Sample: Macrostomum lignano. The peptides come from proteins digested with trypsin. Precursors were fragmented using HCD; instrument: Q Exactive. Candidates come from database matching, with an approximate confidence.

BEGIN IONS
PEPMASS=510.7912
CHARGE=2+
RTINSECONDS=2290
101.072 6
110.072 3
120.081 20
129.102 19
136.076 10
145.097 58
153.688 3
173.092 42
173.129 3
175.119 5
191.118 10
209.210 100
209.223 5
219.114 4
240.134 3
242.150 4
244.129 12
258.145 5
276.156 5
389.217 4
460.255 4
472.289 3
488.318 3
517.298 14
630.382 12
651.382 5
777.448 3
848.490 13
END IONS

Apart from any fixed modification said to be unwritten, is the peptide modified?
None to report.

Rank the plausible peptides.
TAAFIGAIEK (99%)

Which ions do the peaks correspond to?
imm. F at 120.081, y1-H2O at 129.102, a2 at 145.097, b2 at 173.092, internal AF-CO at 191.118, internal AF at 219.114, internal IGA at 242.150, b3 at 244.129, y2-H2O at 258.145, y2 at 276.156, internal AFIG at 389.217, y5 at 517.298, y6 at 630.382, y7 at 777.448, y8 at 848.490

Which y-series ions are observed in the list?
y2, y5, y6, y7 and y8.

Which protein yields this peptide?
glutamate dehydrogenase [NAD(P)(+)] (BOX15_Mlig011448g1, A0A267G5X9), residues 510 to 519 (other genes whose proteins hold it: 8).

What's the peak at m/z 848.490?
m/z 848.490 is due to y8, that is, the last 8 residues (AFIGAIEK), charge 1+.